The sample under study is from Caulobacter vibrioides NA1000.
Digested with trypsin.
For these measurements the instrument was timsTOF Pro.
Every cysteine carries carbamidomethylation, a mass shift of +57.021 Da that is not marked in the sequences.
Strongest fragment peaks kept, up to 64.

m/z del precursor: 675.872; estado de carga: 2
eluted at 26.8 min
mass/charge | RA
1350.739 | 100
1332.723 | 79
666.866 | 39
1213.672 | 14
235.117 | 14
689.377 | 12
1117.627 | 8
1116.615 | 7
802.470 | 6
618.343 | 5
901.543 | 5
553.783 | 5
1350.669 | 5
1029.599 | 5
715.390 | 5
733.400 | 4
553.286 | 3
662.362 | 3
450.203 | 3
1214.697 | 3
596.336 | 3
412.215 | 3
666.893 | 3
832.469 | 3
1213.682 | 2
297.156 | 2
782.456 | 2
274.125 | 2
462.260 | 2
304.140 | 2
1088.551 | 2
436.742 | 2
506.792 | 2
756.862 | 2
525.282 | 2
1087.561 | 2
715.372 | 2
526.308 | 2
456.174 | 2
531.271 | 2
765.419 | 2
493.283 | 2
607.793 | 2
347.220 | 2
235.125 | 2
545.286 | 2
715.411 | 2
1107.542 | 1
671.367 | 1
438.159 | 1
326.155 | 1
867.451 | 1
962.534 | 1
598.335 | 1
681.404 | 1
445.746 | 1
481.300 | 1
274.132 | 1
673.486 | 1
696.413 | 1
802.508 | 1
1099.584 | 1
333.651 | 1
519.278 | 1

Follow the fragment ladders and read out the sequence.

Precursor m/z = 675.872, charge = 2+, neutral mass = 1349.729 Da.

y series, read from the C-terminus, starting from water plus a proton (19.018):
y? 462.260: +443.242 = an open gap
y? 519.278: +57.018 = G
y? 618.343: +99.065 = V
y? 689.377: +71.034 = A
y? 802.470: +113.093 = L/I
y? 901.543: +99.073 = V
y? 1029.599: +128.056 = Q
y? 1116.615: +87.016 = S
y? 1213.682: +97.067 = P
Remaining mass between the last y ion and MH+: 137.05 = H

b series | from N-terminus | start H+ (1.007):
b2 235.117: +234.110 = a gap that could be A + Y, or F + S, or H + P
b4 450.203: +215.086 = a gap that could be N + T, or Q + S
b6 662.362: +212.159 = a gap that could be L/I + V
b7 733.400: +71.038 = A
b8 832.469: +99.069 = V

Sequence with mass gaps: HPSQVLAVG[gap 443.242]. L = Leu or Ile.

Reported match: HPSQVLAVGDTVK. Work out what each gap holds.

The gap of 443.242 is DTVK, calculated 443.238.
Peptide mass: 1349.730 Da (calculated).

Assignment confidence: 99%
Marked peaks: b2 = 235.117 | b3-H2O = 304.140 | b9-NH3^2+ = 436.742 | b4 = 450.203 | y4 = 462.260 | y10-NH3^2+ = 506.792 | y5 = 519.278 | b5-H2O = 531.271 | b11^2+ = 553.286 | y12-H2O^2+ = 598.335 | y6 = 618.343 | b6 = 662.362 | prec-H2O^2+ = 666.866 | y7-H2O = 671.367 | y7 = 689.377 | b7-H2O = 715.390 | b7 = 733.400 | y8 = 802.470 | b8 = 832.469 | y9 = 901.543 | y10 = 1029.599 | b11-H2O = 1087.561 | b11-NH3 = 1088.551 | y11-NH3 = 1099.584 | y11 = 1116.615 | y11 isotope = 1117.627 | y12 = 1213.682 | prec = 1350.739